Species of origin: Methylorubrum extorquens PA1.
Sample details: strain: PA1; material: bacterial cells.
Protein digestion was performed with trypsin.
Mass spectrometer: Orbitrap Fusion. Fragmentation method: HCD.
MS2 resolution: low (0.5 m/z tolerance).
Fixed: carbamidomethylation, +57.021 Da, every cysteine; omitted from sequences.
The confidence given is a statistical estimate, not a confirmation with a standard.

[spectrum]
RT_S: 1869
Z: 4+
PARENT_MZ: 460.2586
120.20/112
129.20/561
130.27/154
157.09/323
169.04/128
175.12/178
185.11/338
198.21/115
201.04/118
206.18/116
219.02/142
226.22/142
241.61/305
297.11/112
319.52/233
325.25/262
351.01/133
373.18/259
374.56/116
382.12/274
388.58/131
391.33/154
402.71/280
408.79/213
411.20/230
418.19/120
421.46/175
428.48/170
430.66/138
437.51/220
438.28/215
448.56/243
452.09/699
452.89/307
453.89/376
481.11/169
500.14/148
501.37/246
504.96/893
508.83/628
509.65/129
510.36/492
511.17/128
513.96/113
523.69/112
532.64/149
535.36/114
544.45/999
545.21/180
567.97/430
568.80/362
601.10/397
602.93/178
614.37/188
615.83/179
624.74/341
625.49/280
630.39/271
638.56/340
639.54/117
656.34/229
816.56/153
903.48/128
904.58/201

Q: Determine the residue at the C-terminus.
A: That is arginine (R).

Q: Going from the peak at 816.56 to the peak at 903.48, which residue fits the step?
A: Here the gap is 86.92, a match for serine (S) with its residue mass of 87.03.

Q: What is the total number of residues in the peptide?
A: A total of 18 residues.

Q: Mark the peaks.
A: {"175.12": "y1 +R", "373.18": "y3 +PT", "501.37": "y4 +K", "630.39": "y5 +E", "816.56": "y7 +GE", "408.79": "y7++", "903.48": "y8 +S", "508.83": "y9++ +L", "544.45": "y10++ +A", "601.10": "y11++ +I", "411.20": "b5", "206.18": "b5++", "510.36": "b6 +V", "638.56": "b7 +Q", "511.17": "b6 iso1", "639.54": "b7 iso1"}

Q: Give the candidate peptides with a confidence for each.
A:
  GKGAPVQIALSGEEKPTR - 0.99

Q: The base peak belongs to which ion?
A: m/z 544.45 = y10++; the last 10 residues (ALSGEEKPTR), charge 2+.

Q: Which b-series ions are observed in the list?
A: b5, b6 and b7.

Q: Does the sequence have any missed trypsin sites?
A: The enzyme failed to cut after K2, giving a count of 1.

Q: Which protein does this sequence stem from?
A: RND efflux transporter, MFP subunit (TK0001_0802, A0A1P8QN76), residues 236 to 253 (shared; other genes: 2).